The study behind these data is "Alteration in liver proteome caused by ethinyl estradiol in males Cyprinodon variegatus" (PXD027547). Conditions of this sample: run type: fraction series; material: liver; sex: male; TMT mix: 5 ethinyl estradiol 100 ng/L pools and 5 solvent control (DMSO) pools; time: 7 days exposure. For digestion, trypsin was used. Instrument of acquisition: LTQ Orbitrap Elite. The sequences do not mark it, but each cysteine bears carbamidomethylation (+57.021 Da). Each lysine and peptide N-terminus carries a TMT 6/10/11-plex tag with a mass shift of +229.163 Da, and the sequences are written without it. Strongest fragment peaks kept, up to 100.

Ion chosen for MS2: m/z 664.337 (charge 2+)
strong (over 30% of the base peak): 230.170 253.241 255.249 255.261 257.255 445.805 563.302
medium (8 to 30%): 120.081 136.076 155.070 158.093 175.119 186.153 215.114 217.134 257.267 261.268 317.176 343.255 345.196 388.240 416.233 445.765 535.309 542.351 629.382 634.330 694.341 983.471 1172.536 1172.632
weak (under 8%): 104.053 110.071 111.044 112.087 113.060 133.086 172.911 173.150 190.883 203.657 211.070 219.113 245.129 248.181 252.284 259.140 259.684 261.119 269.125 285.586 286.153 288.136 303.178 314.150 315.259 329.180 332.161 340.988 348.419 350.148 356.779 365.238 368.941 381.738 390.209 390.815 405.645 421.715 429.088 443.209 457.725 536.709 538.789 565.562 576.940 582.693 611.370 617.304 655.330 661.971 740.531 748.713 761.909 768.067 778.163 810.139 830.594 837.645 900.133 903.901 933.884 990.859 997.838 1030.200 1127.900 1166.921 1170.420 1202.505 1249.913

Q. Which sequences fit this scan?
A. DAFMPFSAGR, probability 0.99

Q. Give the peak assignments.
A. 230.170 (tag ion) | 563.302 (b3) | 694.341 (b4) | 175.119 (y1) | 983.471 (y9) | 120.081 (imm(F)) | 416.233 (b2) | 345.196 (b1) | 634.330 (y6) | 158.093 (y1-NH3) | 215.114 (y2-NH3) | 388.240 (a2) | 535.309 (a3) | 303.178 (y3) | 104.053 (imm(M)) | 617.304 (y6-NH3) | 390.209 (y4) | 655.330 (precursor-H2O++) | 112.087 (imm(R-NH3)) | 332.161 (internal PFS) | 286.153 (y3-NH3) | 314.150 (internal PFS-H2O)

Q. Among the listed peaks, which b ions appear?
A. b1, b2, b3 and b4.